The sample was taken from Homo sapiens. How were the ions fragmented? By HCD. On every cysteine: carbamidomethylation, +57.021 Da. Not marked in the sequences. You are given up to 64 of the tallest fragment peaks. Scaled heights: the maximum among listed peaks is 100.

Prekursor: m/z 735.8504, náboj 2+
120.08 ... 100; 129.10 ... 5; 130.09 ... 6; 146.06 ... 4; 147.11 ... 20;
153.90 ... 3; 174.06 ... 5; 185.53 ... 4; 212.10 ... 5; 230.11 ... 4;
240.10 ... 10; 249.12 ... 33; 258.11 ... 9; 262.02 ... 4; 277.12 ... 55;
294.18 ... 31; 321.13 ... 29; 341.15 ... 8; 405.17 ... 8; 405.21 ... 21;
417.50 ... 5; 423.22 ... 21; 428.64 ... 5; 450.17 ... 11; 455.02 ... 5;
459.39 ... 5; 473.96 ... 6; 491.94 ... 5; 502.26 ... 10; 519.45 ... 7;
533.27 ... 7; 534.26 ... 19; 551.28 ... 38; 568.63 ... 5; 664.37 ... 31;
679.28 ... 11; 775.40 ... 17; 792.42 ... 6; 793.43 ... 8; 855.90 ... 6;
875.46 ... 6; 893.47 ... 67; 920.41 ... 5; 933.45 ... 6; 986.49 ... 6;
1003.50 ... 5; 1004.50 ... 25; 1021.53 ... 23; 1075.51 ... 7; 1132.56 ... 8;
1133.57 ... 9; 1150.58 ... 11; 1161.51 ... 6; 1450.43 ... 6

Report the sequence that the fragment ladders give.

The neutral mass of the precursor (m/z 735.8504, 2+) is 1469.686 Da.

y ions in order from the C-terminus, measured from water plus a proton (19.018):
y1 147.11: +128.09 = K
y2 294.18: +147.07 = F
y3 423.22: +129.04 = E
y4 551.28: +128.06 = Q
y5 664.37: +113.09 = L/I
y6 792.42: +128.05 = Q
y7 893.47: +101.05 = T
y8 1021.53: +128.06 = Q
y9 1150.58: +129.05 = E
From the final y ion to the full peptide (MH+): 320.11 = a gap, not read here

b-ion ladder, read starting at the N-terminus, from a single proton (1.007):
b1 174.06: +173.05 = M with the terminal +42.01
b2 321.13: +147.07 = F
b3 450.17: +129.04 = E
b5 679.28: +229.11 = a gap, perhaps Q + T
b7 920.41: +241.13 = a gap, perhaps L/I + Q

So the match is [Acetyl]-MFEQTQIQEFK, and its mass works out to 1469.686 Da. Note that the steps do not separate L from I.

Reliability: 99%
What each peak is: 120.08: immonium F, 893.47: y_7, 277.12: internal-FE, 551.28: y_4, 249.12: internal-FE-CO, 294.18: y_2, 664.37: y_5, 321.13: b_2, 1004.50: y_8-NH3, 1021.53: y_8, 405.21: y_3-H2O, 423.22: y_3, 147.11: y_1, 534.26: y_4-NH3, 775.40: y_6-NH3, 450.17: b_3, 679.28: b_5, 1150.58: y_9, 502.26: y_8-H2O++, 240.10: internal-EQ-H2O, 1133.57: y_9-NH3, 258.11: internal-EQ, 1132.56: y_9-H2O, 533.27: y_4-H2O, 130.09: y_1-NH3, 875.46: y_7-H2O, 792.42: y_6, 920.41: b_7, 1003.50: y_8-H2O, 174.06: b_1, 129.10: y_1-H2O, 212.10: internal-QT-H2O, 230.11: internal-QT, 146.06: a_1